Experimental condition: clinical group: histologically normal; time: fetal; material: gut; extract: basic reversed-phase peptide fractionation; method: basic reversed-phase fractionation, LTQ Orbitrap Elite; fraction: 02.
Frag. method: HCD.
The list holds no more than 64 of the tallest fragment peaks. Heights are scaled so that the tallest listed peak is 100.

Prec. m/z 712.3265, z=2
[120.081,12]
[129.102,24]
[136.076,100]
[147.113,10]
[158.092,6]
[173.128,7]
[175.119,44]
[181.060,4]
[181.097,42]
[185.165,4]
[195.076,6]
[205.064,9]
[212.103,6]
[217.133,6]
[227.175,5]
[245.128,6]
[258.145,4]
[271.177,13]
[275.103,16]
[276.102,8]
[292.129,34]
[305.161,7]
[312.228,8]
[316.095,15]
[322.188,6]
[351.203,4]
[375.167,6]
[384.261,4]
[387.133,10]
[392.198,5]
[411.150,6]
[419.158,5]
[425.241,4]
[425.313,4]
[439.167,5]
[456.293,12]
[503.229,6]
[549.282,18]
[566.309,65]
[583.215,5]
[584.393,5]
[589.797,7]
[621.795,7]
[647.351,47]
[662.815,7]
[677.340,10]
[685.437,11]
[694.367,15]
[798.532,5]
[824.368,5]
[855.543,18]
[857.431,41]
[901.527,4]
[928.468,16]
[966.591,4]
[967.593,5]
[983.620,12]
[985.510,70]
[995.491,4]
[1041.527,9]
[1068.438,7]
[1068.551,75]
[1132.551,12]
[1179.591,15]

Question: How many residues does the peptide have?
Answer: The peptide is 11 residues long.

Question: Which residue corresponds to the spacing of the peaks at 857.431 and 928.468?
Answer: With a residue mass of 71.037, alanine (A) matches the gap of 71.037.

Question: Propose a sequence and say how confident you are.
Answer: YQM(ox)GAYQPFFR
Certainty: 99%

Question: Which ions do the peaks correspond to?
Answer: 120.081 imm(F), 136.076 imm(Y), 158.092 y1-NH3, 175.119 y1, 205.064 int M(ox)G, 217.133 int PF-CO, 245.128 int PF, 275.103 b2-NH3, 276.102 int QM(ox), 292.129 b2, 305.161 y2-NH3, 322.188 y2, 375.167 b3-CH4SO, 392.198 int PFF, 439.167 b3, 549.282 y4-NH3, 566.309 y4, 677.340 y5-NH3, 694.367 y5, 857.431 y6, 928.468 y7

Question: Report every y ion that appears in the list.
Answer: y1, y2, y4, y5, y6 and y7.

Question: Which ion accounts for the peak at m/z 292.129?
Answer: The ion observed at m/z 292.129 is b2. It represents the first 2 residues (YQ), charge 1+.

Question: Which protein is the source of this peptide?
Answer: Neutral alpha-glucosidase AB (GANAB, Q14697), residues 664 to 674.